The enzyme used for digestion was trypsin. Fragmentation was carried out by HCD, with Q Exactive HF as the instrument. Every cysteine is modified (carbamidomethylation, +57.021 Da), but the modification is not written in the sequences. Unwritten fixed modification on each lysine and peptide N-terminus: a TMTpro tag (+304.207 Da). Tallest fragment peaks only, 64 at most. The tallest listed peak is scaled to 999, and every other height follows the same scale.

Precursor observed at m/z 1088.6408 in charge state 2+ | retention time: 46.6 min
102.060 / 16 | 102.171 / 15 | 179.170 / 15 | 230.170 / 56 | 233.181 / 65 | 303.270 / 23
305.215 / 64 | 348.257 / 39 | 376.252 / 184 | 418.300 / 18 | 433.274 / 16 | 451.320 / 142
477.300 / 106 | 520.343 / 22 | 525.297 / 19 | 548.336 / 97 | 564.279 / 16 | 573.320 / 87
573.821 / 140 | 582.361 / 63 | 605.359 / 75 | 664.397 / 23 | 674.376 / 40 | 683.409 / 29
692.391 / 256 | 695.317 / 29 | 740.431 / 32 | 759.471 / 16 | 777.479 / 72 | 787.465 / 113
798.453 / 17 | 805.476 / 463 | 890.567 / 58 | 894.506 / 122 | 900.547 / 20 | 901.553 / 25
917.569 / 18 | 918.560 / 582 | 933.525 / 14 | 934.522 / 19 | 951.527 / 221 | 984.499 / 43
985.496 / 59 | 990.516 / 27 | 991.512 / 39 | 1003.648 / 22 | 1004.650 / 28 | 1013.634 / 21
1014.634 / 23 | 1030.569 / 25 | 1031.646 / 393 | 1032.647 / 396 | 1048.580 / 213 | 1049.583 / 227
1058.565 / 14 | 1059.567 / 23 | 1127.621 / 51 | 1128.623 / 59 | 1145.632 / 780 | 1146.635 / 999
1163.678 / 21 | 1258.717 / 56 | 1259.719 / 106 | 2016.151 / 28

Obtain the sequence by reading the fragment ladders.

The precursor ion (m/z 1088.6408, charge 2+) has a neutral mass of 2175.267 Da.

Here is the y series, read from the C-terminus and starting from water plus a proton (19.018):
y1 451.320: +432.302 = K(+304.21)
y2 582.361: +131.041 = M
y3 683.409: +101.048 = T
y4 740.431: +57.022 = G
y6 894.506: +154.075 = a gap, perhaps G + P
y7 951.527: +57.021 = G
y8 1048.580: +97.053 = P
y9 1145.632: +97.052 = P
y10 1258.717: +113.085 = L/I
Delta (MH+ - last y): 917.56 = a stretch that the mass alone does not identify

b series, reading in from the N-terminus, initial value a proton (1.007):
b1 376.252: +375.245 = A with the terminal +304.21
b2 477.300: +101.048 = T
b3 548.336: +71.036 = A
b4 605.359: +57.023 = G
b5 692.391: +87.032 = S
b6 805.476: +113.085 = L/I
b7 918.560: +113.084 = L/I
b8 1031.646: +113.086 = L/I

That gives ATAGSLLLPPG[154.075 Da]GTMK; these steps do not settle the rest. Any L could be I.

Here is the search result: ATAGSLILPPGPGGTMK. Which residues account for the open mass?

The gap of 154.075 is PG, calculated 154.074.
Total: 2175.258 Da calculated, 2175.267 Da from the precursor.

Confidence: 0.99
Fragment annotation:
ion	m/z
cleaved tag	305.22
a1	348.26
b1	376.25
y1	451.32
b2	477.30
a3	520.34
b3	548.34
y9²⁺	573.32
y2	582.36
b4	605.36
a5	664.40
b5-H2O	674.38
y3	683.41
b5	692.39
y4	740.43
a6	777.48
b6-H2O	787.47
b6	805.48
a7	890.57
y6	894.51
b7-H2O	900.55
b7	918.56
y7	951.53
a8	1003.65
a8 iso1	1004.65
b8-H2O	1013.63
b8-H2O iso1	1014.63
y8-H2O	1030.57
b8	1031.65
b8 iso1	1032.65
y8	1048.58
y8 iso1	1049.58
y9-H2O	1127.62
y9-H2O iso1	1128.62
y9	1145.63
y9 iso1	1146.64
y10	1258.72